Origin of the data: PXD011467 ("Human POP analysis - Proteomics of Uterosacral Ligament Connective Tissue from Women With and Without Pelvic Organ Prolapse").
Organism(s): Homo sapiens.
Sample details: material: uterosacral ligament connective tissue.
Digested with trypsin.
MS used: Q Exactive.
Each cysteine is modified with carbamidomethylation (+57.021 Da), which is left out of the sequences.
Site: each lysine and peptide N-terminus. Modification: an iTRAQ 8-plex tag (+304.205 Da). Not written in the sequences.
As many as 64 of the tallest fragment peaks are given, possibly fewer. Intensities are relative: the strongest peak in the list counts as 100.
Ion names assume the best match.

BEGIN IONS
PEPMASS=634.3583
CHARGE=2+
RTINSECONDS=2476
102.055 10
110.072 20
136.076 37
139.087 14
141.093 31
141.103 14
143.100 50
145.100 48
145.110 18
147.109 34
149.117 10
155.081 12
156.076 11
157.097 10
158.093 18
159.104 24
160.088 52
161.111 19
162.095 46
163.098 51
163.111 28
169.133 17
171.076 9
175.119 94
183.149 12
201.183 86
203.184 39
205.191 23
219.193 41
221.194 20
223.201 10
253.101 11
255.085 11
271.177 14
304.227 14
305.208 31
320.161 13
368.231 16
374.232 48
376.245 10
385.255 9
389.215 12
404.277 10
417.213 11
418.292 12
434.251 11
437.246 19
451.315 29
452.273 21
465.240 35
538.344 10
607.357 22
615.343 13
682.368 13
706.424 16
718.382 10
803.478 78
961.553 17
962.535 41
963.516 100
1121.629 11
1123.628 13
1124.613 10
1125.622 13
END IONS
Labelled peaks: Y immonium at 136.08; y1-NH3 at 158.09; y1 at 175.12; y2-NH3 at 271.18; internal VGY at 320.16; internal PVGY at 417.21; a1 at 437.25; b1 at 465.24; y5 at 607.36; y6 at 706.42; b4 at 718.38; y7 at 803.48
Best hit: CPVGYVLR
Est. probability: 0.99
Elemental formula: C50[13C]7H94N15[15N]O14S; Error: -3.2 ppm; Share of listed intensity explained: 23%; Bonds covered: 5 of 7; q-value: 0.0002; Protein: Fibrillin-1 (FBN1, P35555); Position in protein: 2232-2239; Organism: Homo sapiens; Measured neutral mass: 1266.702 Da